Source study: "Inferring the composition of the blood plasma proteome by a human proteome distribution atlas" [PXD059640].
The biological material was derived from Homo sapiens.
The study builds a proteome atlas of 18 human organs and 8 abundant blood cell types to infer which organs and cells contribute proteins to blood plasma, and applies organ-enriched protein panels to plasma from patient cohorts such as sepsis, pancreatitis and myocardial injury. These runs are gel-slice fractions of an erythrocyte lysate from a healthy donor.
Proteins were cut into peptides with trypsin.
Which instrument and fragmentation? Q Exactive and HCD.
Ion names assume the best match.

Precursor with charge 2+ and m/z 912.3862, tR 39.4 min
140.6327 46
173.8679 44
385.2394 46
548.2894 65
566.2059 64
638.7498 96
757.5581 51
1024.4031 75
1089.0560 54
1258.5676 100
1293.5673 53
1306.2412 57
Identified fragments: 548.2894 -> y4; 1258.5676 -> y10; 566.2059 -> b5; 1024.4031 -> b9; 638.7498 -> b11^2+ +HD
Possible identities:
#1 C[Pyro-carbamidomethyl]PSTHSEELHDC[Carbamidomethyl]IQK (35%)